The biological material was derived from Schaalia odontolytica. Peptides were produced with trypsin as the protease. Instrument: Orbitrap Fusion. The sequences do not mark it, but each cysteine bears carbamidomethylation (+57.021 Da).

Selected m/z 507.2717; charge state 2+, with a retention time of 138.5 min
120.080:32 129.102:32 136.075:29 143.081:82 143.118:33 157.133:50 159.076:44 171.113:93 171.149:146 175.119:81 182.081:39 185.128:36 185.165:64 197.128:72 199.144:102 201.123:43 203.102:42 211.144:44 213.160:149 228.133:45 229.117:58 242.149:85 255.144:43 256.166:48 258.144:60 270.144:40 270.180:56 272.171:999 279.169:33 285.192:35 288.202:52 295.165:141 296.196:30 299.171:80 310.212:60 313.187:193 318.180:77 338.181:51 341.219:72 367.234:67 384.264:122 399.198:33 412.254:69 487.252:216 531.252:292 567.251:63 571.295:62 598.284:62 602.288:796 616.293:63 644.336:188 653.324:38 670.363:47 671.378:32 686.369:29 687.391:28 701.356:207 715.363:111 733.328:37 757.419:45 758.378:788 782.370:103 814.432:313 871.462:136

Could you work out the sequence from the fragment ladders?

The precursor is at m/z 507.2717, its charge is 2+, and its neutral mass is 1012.529 Da.

y ladder from the C-terminus, baseline water + proton = 19.018:
y1 175.119: +156.101 = R
y2 272.171: +97.052 = P
y? 531.252: +259.081 = a gap that fits C(+57.02) + V, or M + Q (order open)
y? 602.288: +71.036 = A
y? 701.356: +99.068 = V
y? 758.378: +57.022 = G
y? 871.462: +113.084 = L/I
From the last y ion up to MH+: 142.07 = maybe A + A

b series, reading in from the N-terminus, initial value a proton (1.007):
b2 143.081: +142.074 = maybe A + A
b3 256.166: +113.085 = L/I
b4 313.187: +57.021 = G
b5 412.254: +99.067 = V

These steps get as far as <gap 142.074>LGVA<gap 259.081>PR, leaving the gaps open. Each L may be isoleucine.

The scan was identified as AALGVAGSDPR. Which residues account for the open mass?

142.074 = AA (calculated 142.074)
259.081 = GSD (calculated 259.080)
Total: 1012.530 Da calculated, 1012.529 Da from the precursor.

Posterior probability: 0.99
Marked peaks: 143.08 b2+, 143.12 int(LG-CO), 157.13 int(AL-CO), 171.11 int(LG), 175.12 y1+, 185.13 int(AL), 228.13 int(GVA), 242.15 int(ALG), 255.14 y2-NH3+, 256.17 b3+, 270.18 int(LGV), 272.17 y2+, 285.19 a4+, 313.19 b4+, 341.22 int(ALGV), 412.25 b5+, 531.25 y5+, 602.29 y6+, 701.36 y7+, 758.38 y8+, 871.46 y9+